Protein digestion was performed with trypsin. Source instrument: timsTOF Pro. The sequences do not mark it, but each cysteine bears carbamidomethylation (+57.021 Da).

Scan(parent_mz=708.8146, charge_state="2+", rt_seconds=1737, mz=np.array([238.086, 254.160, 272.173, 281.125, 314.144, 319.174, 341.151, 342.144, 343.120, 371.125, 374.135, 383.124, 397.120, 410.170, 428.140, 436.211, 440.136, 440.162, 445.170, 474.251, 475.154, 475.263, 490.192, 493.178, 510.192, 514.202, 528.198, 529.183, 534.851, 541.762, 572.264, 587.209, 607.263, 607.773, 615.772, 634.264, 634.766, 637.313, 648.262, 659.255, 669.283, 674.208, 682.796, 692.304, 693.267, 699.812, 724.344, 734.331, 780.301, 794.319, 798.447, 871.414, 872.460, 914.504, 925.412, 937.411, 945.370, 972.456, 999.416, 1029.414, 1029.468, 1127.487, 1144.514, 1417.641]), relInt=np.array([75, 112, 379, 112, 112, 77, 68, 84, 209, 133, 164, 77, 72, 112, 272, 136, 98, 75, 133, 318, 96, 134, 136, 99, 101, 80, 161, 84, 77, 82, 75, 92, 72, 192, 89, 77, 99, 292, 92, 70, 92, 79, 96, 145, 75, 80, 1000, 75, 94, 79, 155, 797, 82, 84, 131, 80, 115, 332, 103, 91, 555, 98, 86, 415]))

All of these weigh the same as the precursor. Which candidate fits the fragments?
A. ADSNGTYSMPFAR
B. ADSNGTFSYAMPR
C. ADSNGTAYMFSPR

The answer is B. Series b and y, matched ions: 7 for A, 12 for B and 10 for C.

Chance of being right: 99%
Annotation:
724.344: y6
871.414: y7
1029.468: y9
272.173: y2
972.456: y8
474.251: y4
637.313: y5
428.140: b5-NH3
528.198: b6-H2O
436.211: y7^2
371.125: b4-NH3
445.170: b5
254.160: y2-H2O
780.301: b8
615.772: y11^2
529.183: b6-NH3
699.812: precursor-H2O^2
572.264: y10^2
607.263: y11-NH3^2